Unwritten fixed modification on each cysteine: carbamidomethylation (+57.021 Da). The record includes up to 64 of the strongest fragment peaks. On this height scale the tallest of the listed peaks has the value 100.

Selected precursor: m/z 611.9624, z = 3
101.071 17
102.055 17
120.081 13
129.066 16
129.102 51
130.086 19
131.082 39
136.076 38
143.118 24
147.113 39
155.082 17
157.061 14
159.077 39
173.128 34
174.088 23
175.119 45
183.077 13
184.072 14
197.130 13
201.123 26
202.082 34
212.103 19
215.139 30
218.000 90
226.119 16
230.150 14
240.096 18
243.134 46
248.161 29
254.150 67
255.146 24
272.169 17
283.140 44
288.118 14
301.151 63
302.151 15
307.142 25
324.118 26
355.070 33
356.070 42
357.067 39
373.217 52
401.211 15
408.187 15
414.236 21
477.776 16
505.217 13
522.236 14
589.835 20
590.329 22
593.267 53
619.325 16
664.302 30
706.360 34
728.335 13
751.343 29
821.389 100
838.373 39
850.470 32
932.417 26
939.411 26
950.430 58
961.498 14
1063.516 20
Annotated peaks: 147.113 [y1 +K]; 307.142 [y2 +C]; 408.187 [y3 +T]; 522.236 [y4 +N]; 593.267 [y5 +A]; 664.302 [y6 +A]; 751.343 [y7 +S]; 838.373 [y8 +S]; 939.411 [y9 +T]; 202.082 [b2 +NS]; 301.151 [b3 +V]; 414.236 [b4 +L]; 129.102 [y1-H2O]; 130.086 [y1-NH3]; 505.217 [y4-NH3]; 184.072 [b2-H2O]; 283.140 [b3-H2O]; 174.088 [a2]; 212.103 [GPG internal]; 226.119 [PGA internal]; 101.071 [Q immonium]
Assignment: NSVLAQGPGATSSAANTCK (very high, 99%)
Error: -1.8 ppm | Explained intensity: 32% | Bond coverage: 12 of 18 | Measured neutral mass: 1832.865 Da

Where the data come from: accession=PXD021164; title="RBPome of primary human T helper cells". The analysed material came from Homo sapiens. Protein digestion was performed with trypsin. Fragmentation: HCD; instrument: Q Exactive HF.